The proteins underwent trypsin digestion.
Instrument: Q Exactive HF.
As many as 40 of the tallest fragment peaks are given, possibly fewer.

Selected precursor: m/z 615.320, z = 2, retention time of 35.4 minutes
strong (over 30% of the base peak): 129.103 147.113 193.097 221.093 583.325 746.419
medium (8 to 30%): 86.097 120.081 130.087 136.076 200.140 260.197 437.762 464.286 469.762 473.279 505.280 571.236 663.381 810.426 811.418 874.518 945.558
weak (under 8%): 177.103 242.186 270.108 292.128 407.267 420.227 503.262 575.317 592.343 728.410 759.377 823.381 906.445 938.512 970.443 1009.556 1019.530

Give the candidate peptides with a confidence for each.
GYAKM[+15.9949]AQGFLK (prob. 0.99)

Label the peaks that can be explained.
86.097	imm. L/I
120.081	imm. F
129.103	y1-H2O
130.087	y1-NH3
136.076	imm. Y
147.113	y1
193.097	a2
200.140	int. AK
221.093	b2
242.186	y2-H2O
260.197	y2
292.128	b3
407.267	y3
420.227	b4
437.762	y8-CH4SO(2+)
464.286	y4
469.762	y8(2+)
473.279	y9-CH4SO(2+)
503.262	b5-CH4SO
505.280	y9(2+)
575.317	y5-NH3
583.325	parent-CH4SO(2+)
592.343	y5
663.381	y6
746.419	y7-CH4SO
759.377	b8-CH4SO
810.426	y7
823.381	b8
874.518	y8-CH4SO
906.445	b9-CH4SO
938.512	y8
945.558	y9-CH4SO
970.443	b9
1009.556	y9
1019.530	b10-CH4SO